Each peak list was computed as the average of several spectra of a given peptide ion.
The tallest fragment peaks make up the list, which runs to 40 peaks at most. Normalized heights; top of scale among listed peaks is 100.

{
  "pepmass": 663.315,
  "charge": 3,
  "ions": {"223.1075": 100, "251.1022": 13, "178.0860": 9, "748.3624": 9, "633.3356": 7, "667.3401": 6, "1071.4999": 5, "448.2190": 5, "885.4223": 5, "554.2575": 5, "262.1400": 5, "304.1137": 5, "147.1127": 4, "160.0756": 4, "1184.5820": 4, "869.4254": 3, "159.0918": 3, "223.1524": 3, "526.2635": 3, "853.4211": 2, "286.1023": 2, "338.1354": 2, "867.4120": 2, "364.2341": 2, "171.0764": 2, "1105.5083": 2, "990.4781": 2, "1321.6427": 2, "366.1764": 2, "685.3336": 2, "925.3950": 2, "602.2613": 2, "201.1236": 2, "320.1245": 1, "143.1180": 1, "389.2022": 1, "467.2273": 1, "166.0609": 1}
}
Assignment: SYSTDIHLWHN(deam)GKWDK, almost certain, 99%
Modifications: deamidation on N11
Elemental formula: C91H126N24O27
Intensity explained: 79%
From protein: N-acetylneuraminate epimerase (nanM, P39371)
Protein's organism: Escherichia coli
Ions assigned: 147.1127 [y1] | 159.0918 [immonium W] | 223.1075 [a2] | 251.1022 [b2] | 262.1400 [y2] | 286.1023 [internal STD-H2O] | 304.1137 [internal STD] | 320.1245 [b3-H2O] | 338.1354 [b3] | 364.2341 [internal IHL] | 366.1764 [internal DIH] | 448.2190 [y3] | 467.2273 [internal TDIH] | 633.3356 [y5] | 748.3624 [y6] | 867.4120 [y7-H2O] | 869.4254 [y14^2] | 885.4223 [y7] | 1071.4999 [y8] | 1184.5820 [y9] | 1321.6427 [y10]

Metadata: The origin of the sample is Escherichia coli. Acquired with HCD fragmentation.